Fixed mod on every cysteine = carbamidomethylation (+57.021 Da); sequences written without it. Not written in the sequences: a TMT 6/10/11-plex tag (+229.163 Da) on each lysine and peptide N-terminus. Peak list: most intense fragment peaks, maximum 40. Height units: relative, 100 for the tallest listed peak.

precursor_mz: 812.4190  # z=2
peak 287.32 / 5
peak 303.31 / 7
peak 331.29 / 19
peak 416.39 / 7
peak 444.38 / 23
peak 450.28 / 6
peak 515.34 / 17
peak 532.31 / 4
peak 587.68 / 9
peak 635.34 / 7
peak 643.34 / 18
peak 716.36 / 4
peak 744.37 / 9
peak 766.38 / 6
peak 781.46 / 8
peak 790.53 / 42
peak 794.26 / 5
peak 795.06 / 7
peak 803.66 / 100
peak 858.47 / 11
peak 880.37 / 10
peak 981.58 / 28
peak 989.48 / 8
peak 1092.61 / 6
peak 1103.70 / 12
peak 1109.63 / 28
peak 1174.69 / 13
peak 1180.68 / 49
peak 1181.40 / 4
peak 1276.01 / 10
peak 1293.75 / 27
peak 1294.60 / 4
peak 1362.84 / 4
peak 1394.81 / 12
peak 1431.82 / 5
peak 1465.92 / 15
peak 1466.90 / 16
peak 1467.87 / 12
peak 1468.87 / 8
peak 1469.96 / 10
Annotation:
mz,ion
450.28,y(4)
635.34,y(6)
766.38,y(7)
880.37,y(8)
981.58,y(9)
1109.63,y(10)
1180.68,y(11)
1293.75,y(12)
331.29,b(1)
444.38,b(2)
515.34,b(3)
643.34,b(4)
744.37,b(5)
858.47,b(6)
989.48,b(7)
1103.70,b(8)
1174.69,b(9)
1362.84,b(11)
1092.61,y(10)-NH3
1431.82,b(12)-H2O
303.31,a(1)
416.39,a(2)
716.36,a(5)
803.66,p-H2O++
1294.60,y(12) M+1
Proposed peptide: TIAQTNMNATSSR - 99%
Chemical formula: C62[13C]4H115N20[15N]O24S
Precursor mass error: -0.9 ppm
Explained intensity: 72%
Cleavages seen: 10 of 12
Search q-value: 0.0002
Protein match: Kinesin-like protein (PAPYR_7349, A0ABQ8UK85)
Organism: Paratrimastix pyriformis
Neutral mass: 1622.823 Da
Residues whose order the peaks leave open: T10-S11, S12-R13

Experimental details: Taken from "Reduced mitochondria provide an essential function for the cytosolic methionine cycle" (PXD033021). The sample was obtained from Paratrimastix pyriformis. Conditions of this sample: material: cells; tmt channels: differential centrifugation subcellular fractions (LOPIT). Protein digestion was performed with trypsin. The fragmentation method was CID, and the measurements were made on Orbitrap Fusion. Expect fragment mass errors of up to 0.5 m/z.